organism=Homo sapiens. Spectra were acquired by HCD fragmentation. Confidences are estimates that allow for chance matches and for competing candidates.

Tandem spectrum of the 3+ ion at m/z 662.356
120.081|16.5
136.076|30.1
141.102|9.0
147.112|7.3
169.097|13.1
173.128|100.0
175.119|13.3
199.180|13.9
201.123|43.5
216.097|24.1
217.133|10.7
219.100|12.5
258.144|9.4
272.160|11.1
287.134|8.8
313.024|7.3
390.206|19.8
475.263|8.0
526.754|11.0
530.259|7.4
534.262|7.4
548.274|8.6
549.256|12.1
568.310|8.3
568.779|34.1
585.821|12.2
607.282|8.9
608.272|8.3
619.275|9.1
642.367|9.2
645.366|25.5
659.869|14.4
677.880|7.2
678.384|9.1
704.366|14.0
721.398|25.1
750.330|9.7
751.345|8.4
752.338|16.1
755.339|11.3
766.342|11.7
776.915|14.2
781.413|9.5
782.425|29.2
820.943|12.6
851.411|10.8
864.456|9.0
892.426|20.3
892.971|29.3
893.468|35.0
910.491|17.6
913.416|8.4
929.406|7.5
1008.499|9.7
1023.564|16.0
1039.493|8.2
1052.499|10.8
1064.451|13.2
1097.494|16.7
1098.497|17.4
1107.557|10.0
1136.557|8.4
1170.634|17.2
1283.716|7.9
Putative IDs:
* SLGSAQSALFLQHGLATQR (0.99)
Monoisotopic mass: 1984.0490 Da
Matched intensity: 52%
Cleavages seen: 13 of 18
Protein: Dedicator of cytokinesis protein 6 (DOCK6, Q96HP0)
Location: 1423-1441
Neutral mass: 1984.046 Da
Peaks accounted for: 173.13 = a2, 201.12 = b2, 893.47 = y17++ isotope, 892.97 = y17++, 782.43 = y7, 645.37 = y6, 721.40 = y13++, 216.10 = int(QS), 910.49 = y8, 1170.63 = y10, 120.08 = imm. F, 1023.56 = y9, 776.92 = y14-NH3++, 175.12 = y1, 820.94 = y15++, 585.82 = y10++, 272.16 = int(SAL), 258.14 = b3, 642.37 = y11++, 678.38 = y12++ isotope, 864.46 = y16++, 287.13 = int(SAQ), 475.26 = y4, 1283.72 = y11, 677.88 = y12++